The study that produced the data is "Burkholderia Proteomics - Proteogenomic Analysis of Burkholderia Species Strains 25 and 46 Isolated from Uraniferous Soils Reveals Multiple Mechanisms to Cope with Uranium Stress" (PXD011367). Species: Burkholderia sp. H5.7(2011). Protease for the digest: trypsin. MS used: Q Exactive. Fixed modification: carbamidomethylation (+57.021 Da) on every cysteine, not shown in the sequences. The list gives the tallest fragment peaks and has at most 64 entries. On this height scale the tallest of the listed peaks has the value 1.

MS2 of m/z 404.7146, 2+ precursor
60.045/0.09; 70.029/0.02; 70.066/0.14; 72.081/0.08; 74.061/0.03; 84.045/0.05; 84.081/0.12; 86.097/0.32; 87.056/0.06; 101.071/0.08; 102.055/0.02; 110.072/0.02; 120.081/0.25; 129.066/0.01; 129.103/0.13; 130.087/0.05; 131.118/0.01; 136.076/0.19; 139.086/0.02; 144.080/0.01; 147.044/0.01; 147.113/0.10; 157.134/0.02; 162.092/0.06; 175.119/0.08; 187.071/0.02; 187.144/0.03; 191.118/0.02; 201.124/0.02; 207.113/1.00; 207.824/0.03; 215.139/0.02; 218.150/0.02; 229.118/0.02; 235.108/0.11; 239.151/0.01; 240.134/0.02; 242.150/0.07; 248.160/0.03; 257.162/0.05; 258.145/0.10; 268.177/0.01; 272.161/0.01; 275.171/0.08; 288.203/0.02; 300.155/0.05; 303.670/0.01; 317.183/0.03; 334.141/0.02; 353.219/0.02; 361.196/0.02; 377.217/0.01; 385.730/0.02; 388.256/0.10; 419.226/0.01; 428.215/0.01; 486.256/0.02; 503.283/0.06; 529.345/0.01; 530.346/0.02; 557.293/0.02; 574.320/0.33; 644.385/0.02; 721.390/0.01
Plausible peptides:
1. SFADIQK (confidence 0.99)
Modified residues: none
Chemical formula: C36H57N9O12
Calculated monoisotopic mass: 807.4127 Da
Error: +2.4 ppm
Backbone bonds with an ion: 6 of 6
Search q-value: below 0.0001
Order not shown by the fragments: none
Interpreted peaks: 60.045: a(1) | 84.045: Q-NH3 immonium | 84.081: K-NH3 immonium | 86.097: L/I immonium | 101.071: Q immonium | 120.081: F immonium | 129.103: y(1)-H2O | 130.087: y(1)-NH3 | 147.113: y(1) | 187.071: int. AD | 201.124: int. DI-CO | 207.113: a(2) | 229.118: int. DI | 235.108: b(2) | 242.150: int. IQ | 257.162: y(2)-H2O | 258.145: y(2)-NH3 | 275.171: y(2) | 300.155: int. ADI | 334.141: int. FAD | 361.196: y(6)^2+ | 388.256: y(3) | 428.215: int. ADIQ | 486.256: y(4)-NH3 | 503.283: y(4) | 557.293: y(5)-NH3 | 574.320: y(5) | 721.390: y(6)